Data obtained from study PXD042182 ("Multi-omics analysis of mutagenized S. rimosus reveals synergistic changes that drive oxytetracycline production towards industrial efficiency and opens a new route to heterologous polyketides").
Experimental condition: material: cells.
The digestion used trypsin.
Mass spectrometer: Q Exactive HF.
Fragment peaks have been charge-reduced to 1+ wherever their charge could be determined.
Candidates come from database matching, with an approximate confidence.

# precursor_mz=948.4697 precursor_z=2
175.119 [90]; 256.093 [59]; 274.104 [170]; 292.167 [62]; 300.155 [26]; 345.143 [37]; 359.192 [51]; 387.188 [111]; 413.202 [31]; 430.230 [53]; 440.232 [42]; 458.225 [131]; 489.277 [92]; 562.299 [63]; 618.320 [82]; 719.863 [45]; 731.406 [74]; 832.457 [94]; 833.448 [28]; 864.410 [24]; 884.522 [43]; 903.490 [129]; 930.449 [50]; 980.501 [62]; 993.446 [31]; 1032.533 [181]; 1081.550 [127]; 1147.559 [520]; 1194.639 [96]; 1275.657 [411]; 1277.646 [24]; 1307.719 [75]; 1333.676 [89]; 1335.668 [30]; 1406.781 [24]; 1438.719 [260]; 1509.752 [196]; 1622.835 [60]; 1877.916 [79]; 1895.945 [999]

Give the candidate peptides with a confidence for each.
{"ASDLAYKDEATIESQVR": "firm, 99%"}

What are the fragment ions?
y1+ at 175.119, b3-H2O+ at 256.093, b3+ at 274.104, int YK at 292.167, int DLA at 300.155, int ESQ at 345.143, a4+ at 359.192, b4+ at 387.188, a5+ at 430.230, b5+ at 458.225, y4+ at 489.277, y5+ at 618.320, y12++ at 719.863, y6+ at 731.406, y7+ at 832.457, b8+ at 864.410, y8+ at 903.490, b9+ at 993.446, y9+ at 1032.533, y10+ at 1147.559, y11+ at 1275.657, y12+ at 1438.719, y13+ at 1509.752, y14+ at 1622.835, p+ at 1895.945

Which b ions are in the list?
b3, b4, b5, b8 and b9.

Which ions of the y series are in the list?
y1, y4, y5, y6, y7, y8, y9, y10, y11, y12, y13 and y14.

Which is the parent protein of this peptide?
Lipase (Class 3) (SRIMR7_40555, A0ABY3ZDS3), residues 26 to 42.

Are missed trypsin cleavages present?
It contains 1, located after K7.